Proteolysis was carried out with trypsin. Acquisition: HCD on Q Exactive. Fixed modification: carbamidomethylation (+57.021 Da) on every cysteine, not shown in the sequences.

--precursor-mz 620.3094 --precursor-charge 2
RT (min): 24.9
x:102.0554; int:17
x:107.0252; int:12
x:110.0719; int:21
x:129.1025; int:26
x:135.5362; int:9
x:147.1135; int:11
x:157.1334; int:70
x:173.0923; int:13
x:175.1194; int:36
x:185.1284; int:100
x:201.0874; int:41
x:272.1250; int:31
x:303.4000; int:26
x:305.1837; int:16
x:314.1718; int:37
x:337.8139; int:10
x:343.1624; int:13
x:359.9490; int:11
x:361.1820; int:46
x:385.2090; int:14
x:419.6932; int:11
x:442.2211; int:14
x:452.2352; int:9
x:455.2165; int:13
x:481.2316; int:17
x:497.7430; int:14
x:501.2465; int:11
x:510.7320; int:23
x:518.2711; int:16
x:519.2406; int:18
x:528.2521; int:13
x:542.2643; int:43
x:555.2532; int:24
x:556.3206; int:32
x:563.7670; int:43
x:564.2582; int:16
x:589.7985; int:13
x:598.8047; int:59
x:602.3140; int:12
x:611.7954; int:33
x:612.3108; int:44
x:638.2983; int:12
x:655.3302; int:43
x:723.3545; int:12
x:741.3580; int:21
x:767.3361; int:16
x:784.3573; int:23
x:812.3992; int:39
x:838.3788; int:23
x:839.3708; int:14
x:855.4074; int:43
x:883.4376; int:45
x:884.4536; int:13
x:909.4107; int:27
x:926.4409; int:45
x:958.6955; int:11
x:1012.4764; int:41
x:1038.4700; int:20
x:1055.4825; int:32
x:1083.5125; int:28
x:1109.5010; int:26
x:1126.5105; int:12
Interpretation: IAEAAEHR(cit)GER, probability 0.90
Calculated monoisotopic mass: 1238.6004 Da | Order taken from the database: G9-E10
Interpreted peaks:
x:102.0554; int:17; annotation:immonium E
x:107.0252; int:12; annotation:?
x:110.0719; int:21; annotation:immonium H
x:129.1025; int:26; annotation:?
x:135.5362; int:9; annotation:?
x:147.1135; int:11; annotation:?
x:157.1334; int:70; annotation:a2
x:173.0923; int:13; annotation:internal-AE-CO
x:175.1194; int:36; annotation:y1
x:185.1284; int:100; annotation:b2
x:201.0874; int:41; annotation:internal-AE
x:272.1250; int:31; annotation:internal-AEA
x:303.4000; int:26; annotation:?
x:305.1837; int:16; annotation:?
x:314.1718; int:37; annotation:b3
x:337.8139; int:10; annotation:?
x:343.1624; int:13; annotation:internal-AEAA
x:359.9490; int:11; annotation:?
x:361.1820; int:46; annotation:y3
x:385.2090; int:14; annotation:b4
x:419.6932; int:11; annotation:y7-NH3 2+
x:442.2211; int:14; annotation:?
x:452.2352; int:9; annotation:?
x:455.2165; int:13; annotation:y8-NH3 2+
x:481.2316; int:17; annotation:?
x:497.7430; int:14; annotation:?
x:501.2465; int:11; annotation:y4-NH3
x:510.7320; int:23; annotation:?
x:518.2711; int:16; annotation:y4
x:519.2406; int:18; annotation:y9-H2O 2+
x:528.2521; int:13; annotation:y9 2+
x:542.2643; int:43; annotation:?
x:555.2532; int:24; annotation:y10-NH3 2+
x:556.3206; int:32; annotation:?
x:563.7670; int:43; annotation:y10 2+
x:564.2582; int:16; annotation:?
x:589.7985; int:13; annotation:?
x:598.8047; int:59; annotation:?
x:602.3140; int:12; annotation:?
x:611.7954; int:33; annotation:parent-NH3 2+
x:612.3108; int:44; annotation:?
x:638.2983; int:12; annotation:y5-NH3
x:655.3302; int:43; annotation:y5
x:723.3545; int:12; annotation:?
x:741.3580; int:21; annotation:?
x:767.3361; int:16; annotation:y6-NH3
x:784.3573; int:23; annotation:y6
x:812.3992; int:39; annotation:?
x:838.3788; int:23; annotation:y7-NH3
x:839.3708; int:14; annotation:?
x:855.4074; int:43; annotation:y7
x:883.4376; int:45; annotation:?
x:884.4536; int:13; annotation:?
x:909.4107; int:27; annotation:y8-NH3
x:926.4409; int:45; annotation:y8
x:958.6955; int:11; annotation:?
x:1012.4764; int:41; annotation:?
x:1038.4700; int:20; annotation:y9-NH3
x:1055.4825; int:32; annotation:y9
x:1083.5125; int:28; annotation:?
x:1109.5010; int:26; annotation:y10-NH3
x:1126.5105; int:12; annotation:y10